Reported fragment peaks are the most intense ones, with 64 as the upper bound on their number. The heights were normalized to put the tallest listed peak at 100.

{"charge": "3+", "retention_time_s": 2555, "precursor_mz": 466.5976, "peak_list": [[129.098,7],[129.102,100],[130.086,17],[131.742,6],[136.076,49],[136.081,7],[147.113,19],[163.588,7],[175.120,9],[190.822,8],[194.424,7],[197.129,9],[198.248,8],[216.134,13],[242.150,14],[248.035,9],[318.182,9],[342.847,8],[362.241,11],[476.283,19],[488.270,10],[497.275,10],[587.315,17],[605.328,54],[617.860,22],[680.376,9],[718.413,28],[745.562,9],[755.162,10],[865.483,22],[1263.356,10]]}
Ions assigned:
- y1-H2O, 129.102
- y5, 605.328
- immonium Y, 136.076
- y6, 718.413
- y10^2, 617.860
- y7, 865.483
- y1, 147.113
- y4, 476.283
- y5-H2O, 587.315
- y1-NH3, 130.086
- internal LQ, 242.150
- internal SK, 216.134
- y3, 362.241
- y8^2, 497.275
- y8-H2O^2, 488.270
- b5, 680.376
Candidate peptides: {"YKLQFLENSKK": "near certain, 99%"}
PTMs: none | Formula: C65H104N16O18 | Error: -0.3 ppm | Protein's organism: Plasmodium berghei | Observed mass: 1396.771 Da

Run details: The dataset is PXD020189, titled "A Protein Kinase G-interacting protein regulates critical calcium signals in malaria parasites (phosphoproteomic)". The material is from Plasmodium berghei ANKA. Experimental condition: strain: ANKA. Proteins were digested with trypsin. Tandem mass spectra were obtained on Orbitrap Fusion Lumos.